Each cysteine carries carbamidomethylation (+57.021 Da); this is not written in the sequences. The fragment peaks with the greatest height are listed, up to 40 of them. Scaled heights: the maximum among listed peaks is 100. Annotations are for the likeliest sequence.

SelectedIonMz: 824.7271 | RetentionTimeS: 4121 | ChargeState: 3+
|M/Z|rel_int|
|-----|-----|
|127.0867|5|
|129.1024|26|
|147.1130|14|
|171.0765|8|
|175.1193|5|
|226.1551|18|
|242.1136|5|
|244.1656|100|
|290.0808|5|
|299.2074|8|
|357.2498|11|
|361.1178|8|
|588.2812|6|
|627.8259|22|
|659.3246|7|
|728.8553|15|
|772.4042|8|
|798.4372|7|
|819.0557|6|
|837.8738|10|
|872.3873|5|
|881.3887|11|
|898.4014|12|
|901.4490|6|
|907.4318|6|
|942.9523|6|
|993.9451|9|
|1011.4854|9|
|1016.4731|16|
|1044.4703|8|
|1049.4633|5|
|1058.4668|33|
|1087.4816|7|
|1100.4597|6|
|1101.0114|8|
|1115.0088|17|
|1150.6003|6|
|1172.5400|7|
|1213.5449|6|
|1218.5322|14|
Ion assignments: y1 = 147.1130; y2 = 244.1656; y3 = 357.2498; y8 = 798.4372; y12++ = 627.8259; y14++ = 728.8553; y17++ = 907.4318; y18++ = 942.9523; y20++ = 1087.4816; y22++ = 1172.5400; b3 = 299.2074; b5 = 588.2812; b6 = 659.3246; b7 = 772.4042; b8 = 901.4490; b9 = 1016.4731; b11 = 1218.5322; b15++ = 837.8738; b16++ = 881.3887; b19++ = 993.9451; b20++ = 1058.4668; b21++ = 1115.0088; y1-H2O = 129.1024; y2-H2O = 226.1551; b16-H2O++ = 872.3873; b20-H2O++ = 1049.4633; parent-NH3+++ = 819.0557; int CE = 290.0808; int CEA = 361.1178
Best match: KGICEALEDSDGRQDSPAGELPK 0.99
Precursor error: -0.1 ppm | Matched intensity: 84% | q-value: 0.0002 | Source protein: Matrilin-2 (MATN2, O00339) | Position in protein: 832-854 | Neutral mass: 2471.159 Da

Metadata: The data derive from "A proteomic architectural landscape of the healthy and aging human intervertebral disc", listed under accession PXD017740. Organism of origin: Homo sapiens. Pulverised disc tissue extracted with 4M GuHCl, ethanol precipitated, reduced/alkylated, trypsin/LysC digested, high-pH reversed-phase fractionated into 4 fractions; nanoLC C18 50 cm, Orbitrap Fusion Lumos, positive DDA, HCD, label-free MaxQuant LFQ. The sample: material: intervertebral disc; extract: 4M guanidine hydrochloride extract, tryptic peptides; fraction: high pH reversed-phase fraction 2. The peptides result from digestion with trypsin. Run on Orbitrap Fusion Lumos, fragmented with HCD.